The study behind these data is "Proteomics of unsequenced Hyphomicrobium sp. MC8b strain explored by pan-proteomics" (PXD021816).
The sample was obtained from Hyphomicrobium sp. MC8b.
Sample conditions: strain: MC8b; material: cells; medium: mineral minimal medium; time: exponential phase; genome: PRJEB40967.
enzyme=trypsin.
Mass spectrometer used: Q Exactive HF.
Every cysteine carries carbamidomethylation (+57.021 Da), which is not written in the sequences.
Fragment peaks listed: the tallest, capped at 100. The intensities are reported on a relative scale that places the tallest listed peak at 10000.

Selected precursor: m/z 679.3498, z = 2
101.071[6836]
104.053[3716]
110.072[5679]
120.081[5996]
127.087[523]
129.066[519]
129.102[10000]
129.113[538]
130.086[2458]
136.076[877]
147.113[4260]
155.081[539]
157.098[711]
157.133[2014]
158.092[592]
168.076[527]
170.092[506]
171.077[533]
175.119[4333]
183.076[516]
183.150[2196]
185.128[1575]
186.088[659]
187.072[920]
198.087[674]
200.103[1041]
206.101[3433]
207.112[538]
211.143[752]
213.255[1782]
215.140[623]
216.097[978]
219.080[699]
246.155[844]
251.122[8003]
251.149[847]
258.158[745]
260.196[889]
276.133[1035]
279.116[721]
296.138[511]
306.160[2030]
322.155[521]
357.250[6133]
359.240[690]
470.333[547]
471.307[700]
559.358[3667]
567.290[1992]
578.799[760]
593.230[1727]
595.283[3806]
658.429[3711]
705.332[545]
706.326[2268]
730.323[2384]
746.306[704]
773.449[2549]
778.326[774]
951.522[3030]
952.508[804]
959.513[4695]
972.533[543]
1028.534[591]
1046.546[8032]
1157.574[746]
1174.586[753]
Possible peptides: {"MFQGEASHLPLK": "99%"}
Molecular formula: C61H96N16O17S | Monoisotopic mass: 1356.6860 Da | Mass error: -0.7 ppm | Intensity explained: 44% | Cleavages seen: 7 of 11 | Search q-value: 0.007 | Order taken from the database: M1-F2, G4-E5, A6-H8
Peaks accounted for: {"129.10": "y(1)-H2O", "251.12": "a(2)", "101.07": "imm. Q", "357.25": "y(3)", "120.08": "imm. F", "110.07": "imm. H", "147.11": "y(1)", "104.05": "imm. M", "951.52": "y(9)", "130.09": "y(1)-NH3", "593.23": "b(5)", "260.20": "y(2)", "279.12": "b(2)", "470.33": "y(4)"}